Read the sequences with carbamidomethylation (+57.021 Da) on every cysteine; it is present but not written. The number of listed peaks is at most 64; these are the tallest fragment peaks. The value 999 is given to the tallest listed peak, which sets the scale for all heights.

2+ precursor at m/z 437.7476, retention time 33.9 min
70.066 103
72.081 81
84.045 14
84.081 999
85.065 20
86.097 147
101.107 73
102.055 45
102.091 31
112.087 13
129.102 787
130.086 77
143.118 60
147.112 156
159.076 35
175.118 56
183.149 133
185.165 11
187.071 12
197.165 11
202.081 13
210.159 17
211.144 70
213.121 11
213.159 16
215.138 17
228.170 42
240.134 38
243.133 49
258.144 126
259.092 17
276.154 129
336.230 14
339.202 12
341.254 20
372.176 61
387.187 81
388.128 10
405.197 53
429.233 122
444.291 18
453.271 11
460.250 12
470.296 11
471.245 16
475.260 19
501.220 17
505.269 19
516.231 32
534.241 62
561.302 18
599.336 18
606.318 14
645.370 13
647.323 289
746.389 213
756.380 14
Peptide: KVLEEEK
Match confidence: firm, 99%
Modifications: none
Elemental formula: C38H67N9O14
Theoretical neutral mass: 873.4807 Da
Mass error: -0.1 ppm
Matched intensity: 82%
Labelled peaks: V immonium (72.08), E-H2O immonium (84.05), K-NH3 immonium (84.08), L/I immonium (86.10), a1 (101.11), E immonium (102.06), y1-H2O (129.10), y1-NH3 (130.09), y1 (147.11), b2-H2O (210.16), b2-NH3 (211.14), b2 (228.17), y2-H2O (258.14), y2 (276.15), b3 (341.25), internal LEE (372.18), y3-H2O (387.19), y3 (405.20), precursor-NH3^2 (429.23), b4-NH3 (453.27), b4 (470.30), internal VLEE (471.25), internal LEEE (501.22), y4-H2O (516.23), y4 (534.24), b5 (599.34), y5 (647.32), y6 (746.39)

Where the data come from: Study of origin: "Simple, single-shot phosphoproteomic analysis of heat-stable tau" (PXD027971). Species listed for the study: Macaca mulatta and Rattus norvegicus. Recorded for this sample: material: dorsolateral prefrontal cortex; time: 19.5 years of age; age group: aged, low tau phosphorylation; extract: heat-stable fraction, total lysate (unenriched). Proteins were cut into peptides with trypsin. The mass spectrometer used for acquisition was Q Exactive.